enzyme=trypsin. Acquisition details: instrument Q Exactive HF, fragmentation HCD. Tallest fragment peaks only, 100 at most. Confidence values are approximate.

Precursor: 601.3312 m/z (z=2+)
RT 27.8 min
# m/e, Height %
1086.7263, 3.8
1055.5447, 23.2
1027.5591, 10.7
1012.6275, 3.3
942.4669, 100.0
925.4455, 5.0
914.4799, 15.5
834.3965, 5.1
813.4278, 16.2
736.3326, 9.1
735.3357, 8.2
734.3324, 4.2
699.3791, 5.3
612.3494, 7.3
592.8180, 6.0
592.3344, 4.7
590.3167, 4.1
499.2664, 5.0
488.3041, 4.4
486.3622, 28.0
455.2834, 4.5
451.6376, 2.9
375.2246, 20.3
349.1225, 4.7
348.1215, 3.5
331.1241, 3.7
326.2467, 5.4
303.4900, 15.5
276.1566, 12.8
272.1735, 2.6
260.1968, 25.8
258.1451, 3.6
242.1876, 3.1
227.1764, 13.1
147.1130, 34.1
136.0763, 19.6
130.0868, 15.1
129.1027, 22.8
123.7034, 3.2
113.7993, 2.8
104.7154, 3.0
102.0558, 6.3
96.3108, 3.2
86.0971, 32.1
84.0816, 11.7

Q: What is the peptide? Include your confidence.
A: RVNEISGGEIK - 0.99

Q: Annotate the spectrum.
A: imm K-NH3 at 84.0816, imm L/I at 86.0971, imm E at 102.0558, y1-H2O at 129.1027, y1-NH3 at 130.0868, y1 at 147.1130, y2-H2O at 242.1876, int(ISG) at 258.1451, y2 at 260.1968, int(SGGE) at 331.1241, b4 at 499.2664, y6 at 590.3167, precursor-H2O++ at 592.3344, precursor-NH3++ at 592.8180, b5 at 612.3494, b6 at 699.3791, b8 at 813.4278, b9-NH3 at 925.4455, b9 at 942.4669, y10-H2O at 1027.5591, b10 at 1055.5447

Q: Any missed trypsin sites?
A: No cut occurred after R1, so the count is 1.

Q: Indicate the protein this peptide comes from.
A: Histone acetyltransferase type B catalytic subunit (Q4QQC4), residues 79 to 89; number of other genes with the same peptide: 1.

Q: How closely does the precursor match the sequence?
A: With a calculated m/z of 601.3304, the error comes to +1.3 ppm.